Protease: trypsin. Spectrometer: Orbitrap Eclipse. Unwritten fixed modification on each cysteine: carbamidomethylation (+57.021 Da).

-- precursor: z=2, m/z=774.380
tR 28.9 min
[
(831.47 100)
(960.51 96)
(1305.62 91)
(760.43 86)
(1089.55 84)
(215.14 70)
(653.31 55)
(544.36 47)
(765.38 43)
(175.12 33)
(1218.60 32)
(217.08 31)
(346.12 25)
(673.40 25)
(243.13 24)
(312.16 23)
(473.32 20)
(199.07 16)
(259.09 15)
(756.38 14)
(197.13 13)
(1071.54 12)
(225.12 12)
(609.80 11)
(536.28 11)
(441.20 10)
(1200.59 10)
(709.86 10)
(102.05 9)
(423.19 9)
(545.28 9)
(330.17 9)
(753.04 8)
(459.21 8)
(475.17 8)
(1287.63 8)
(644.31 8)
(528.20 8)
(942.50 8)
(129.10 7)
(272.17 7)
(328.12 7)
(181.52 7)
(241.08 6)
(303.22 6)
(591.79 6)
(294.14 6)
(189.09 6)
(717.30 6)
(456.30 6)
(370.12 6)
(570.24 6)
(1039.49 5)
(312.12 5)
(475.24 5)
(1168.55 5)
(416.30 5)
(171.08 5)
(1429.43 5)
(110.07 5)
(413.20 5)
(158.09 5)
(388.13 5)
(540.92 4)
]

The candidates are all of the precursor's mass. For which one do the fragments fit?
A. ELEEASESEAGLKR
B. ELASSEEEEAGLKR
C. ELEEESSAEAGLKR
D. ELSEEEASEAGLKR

D; ELSEEEASEAGLKR. Matches (b and y ions) = 11 for A, 10 for B, 12 for C and 20 for D.

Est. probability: 0.99
Peaks accounted for:
y8	831.47
y9	960.51
y12	1305.62
y7	760.43
y10	1089.55
a2	215.14
y12^2+	653.31
y5	544.36
parent-H2O^2+	765.38
y1	175.12
y11	1218.60
internal SE	217.08
internal SEE	346.12
y6	673.40
b2	243.13
b3-H2O	312.16
y4	473.32
internal SE-H2O	199.07
internal EE	259.09
y10-H2O	1071.54
b2-H2O	225.12
y11^2+	609.80
y10-H2O^2+	536.28
b4-H2O	441.20
y11-H2O	1200.59
y13^2+	709.86
a1	102.05
y10^2+	545.28
b3	330.17
b4	459.21
internal SEEE	475.17
y12-H2O	1287.63
y12-H2O^2+	644.31
y9-H2O	942.50
internal SEE-H2O	328.12
internal EE-H2O	241.08
y2	303.22
internal SE-CO	189.09
b6	717.30
internal EEE-H2O	370.12
b5-H2O	570.24
y3	416.30
y1-NH3	158.09
internal EEE	388.13